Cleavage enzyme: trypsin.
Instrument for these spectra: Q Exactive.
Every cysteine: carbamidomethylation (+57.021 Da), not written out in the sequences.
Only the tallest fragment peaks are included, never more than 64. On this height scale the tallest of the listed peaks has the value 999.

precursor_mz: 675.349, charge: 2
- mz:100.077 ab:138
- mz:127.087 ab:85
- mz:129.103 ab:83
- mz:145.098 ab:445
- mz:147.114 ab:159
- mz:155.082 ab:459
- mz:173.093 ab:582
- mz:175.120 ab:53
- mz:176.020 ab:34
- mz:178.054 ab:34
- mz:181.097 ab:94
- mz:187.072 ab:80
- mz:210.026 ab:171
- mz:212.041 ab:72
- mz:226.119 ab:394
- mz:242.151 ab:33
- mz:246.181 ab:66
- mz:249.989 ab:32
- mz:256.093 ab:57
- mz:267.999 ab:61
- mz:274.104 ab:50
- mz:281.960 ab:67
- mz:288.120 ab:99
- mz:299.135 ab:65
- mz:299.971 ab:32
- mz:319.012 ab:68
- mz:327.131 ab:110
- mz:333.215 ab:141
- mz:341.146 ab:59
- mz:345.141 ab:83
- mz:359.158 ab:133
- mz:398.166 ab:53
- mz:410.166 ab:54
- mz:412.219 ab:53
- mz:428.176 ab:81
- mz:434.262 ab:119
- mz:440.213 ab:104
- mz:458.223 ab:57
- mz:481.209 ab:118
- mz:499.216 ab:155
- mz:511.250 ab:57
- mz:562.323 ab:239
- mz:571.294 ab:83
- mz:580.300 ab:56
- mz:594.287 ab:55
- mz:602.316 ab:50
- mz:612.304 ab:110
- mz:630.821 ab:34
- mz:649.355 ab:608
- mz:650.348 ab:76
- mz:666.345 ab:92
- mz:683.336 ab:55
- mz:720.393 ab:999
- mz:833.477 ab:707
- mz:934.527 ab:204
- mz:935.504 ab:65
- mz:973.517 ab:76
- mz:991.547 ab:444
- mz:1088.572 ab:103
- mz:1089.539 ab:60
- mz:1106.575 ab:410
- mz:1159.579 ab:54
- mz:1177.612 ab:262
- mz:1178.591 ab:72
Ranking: {"ATADGTLASGATSVK": 0.99}
PTMs: none
Molecular formula: C55H96N16O23
Calculated monoisotopic mass: 1348.6834 Da
Bond coverage: 12 of 14
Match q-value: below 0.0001
Annotation: y1-H2O (129.103), a2 (145.098), y1 (147.114), b2-H2O (155.082), b2 (173.093), internal AD (187.072), b3-H2O (226.119), y2 (246.181), internal DGT-H2O (256.093), internal DGT (274.104), internal TAD (288.120), y3 (333.215), b4-H2O (341.146), internal TADG (345.141), b4 (359.158), b5-H2O (398.166), y4 (434.262), b6-H2O (499.216), y6 (562.323), y13-H2O²⁺ (580.300), b7-H2O (612.304), y7 (649.355), prec-H2O²⁺ (666.345), b8-H2O (683.336), y8 (720.393), y9 (833.477), y10 (934.527), y11 (991.547), y12-H2O (1088.572), y12-NH3 (1089.539), y12 (1106.575), y13 (1177.612)